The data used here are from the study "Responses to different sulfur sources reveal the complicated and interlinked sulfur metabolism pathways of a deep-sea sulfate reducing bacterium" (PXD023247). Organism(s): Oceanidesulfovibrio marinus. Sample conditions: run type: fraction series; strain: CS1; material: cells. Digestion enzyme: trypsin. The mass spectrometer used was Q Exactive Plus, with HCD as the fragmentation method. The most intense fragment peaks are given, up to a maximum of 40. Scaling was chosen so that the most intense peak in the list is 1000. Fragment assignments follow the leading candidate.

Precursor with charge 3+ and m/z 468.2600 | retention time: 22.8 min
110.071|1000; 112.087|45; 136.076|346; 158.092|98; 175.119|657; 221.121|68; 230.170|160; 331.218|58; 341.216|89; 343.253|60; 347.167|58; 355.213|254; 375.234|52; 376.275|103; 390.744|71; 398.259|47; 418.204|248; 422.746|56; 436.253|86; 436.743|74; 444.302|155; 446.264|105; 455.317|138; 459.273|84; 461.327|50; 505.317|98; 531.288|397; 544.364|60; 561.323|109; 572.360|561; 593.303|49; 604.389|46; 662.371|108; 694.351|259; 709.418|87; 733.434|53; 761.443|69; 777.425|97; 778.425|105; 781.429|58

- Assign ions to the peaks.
  y1 +R 175.119, y3 +GD 347.167, y4 +A 418.204, y5 +L 531.288, y6 +Y 694.351, b1 +(+229.16)-T 331.218, b2 +L 444.302, b3 +Q 572.360, b4 +H 709.418, b4(2+) 355.213, b5(2+) +Y 436.743, y1-NH3 158.092, a3 544.364, Imm-H 110.071, Imm-R-NH3 112.087, Imm-Y 136.076, cleaved tag 230.170

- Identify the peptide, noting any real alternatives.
  (+229.16)-TLQHYLAGDR 99%

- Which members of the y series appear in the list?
  y1, y3, y4, y5 and y6.

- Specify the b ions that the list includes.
  b1, b2, b3, b4 and b5.

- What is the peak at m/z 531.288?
  m/z 531.288 = y5; the last 5 residues (LAGDR), charge 1+.

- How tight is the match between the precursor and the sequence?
  Calculated m/z: 468.2595; error: +1.0 ppm.